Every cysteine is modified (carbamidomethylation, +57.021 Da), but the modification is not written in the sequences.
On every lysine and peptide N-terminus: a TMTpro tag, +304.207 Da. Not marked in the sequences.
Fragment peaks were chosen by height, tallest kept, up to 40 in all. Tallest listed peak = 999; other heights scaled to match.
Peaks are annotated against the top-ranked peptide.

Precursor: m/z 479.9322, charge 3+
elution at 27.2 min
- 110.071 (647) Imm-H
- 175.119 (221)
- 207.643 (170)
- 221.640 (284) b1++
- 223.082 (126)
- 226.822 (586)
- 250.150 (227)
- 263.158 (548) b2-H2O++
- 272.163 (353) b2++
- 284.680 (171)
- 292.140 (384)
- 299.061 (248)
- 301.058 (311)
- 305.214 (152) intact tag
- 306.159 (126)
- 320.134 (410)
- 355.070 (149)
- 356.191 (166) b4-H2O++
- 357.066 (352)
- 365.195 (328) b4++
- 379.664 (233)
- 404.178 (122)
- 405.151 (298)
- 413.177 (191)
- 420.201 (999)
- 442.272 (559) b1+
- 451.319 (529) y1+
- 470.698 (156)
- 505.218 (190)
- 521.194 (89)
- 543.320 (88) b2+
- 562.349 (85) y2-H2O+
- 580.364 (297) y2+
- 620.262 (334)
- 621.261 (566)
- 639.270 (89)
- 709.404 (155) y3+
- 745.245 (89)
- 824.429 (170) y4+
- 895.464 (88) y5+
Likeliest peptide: HTAN[Deamidated]EEK
Match confidence: 0.99
Modified residues: deamidation on N4
Chemical formula: C49[13C]14H102N12[15N]4O21
Precursor mass error: -0.6 ppm
Share of listed intensity explained: 39%
Cleavages seen: 6 of 6
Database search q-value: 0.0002

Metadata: The sample was digested using trypsin. Instrument: Orbitrap Fusion Lumos.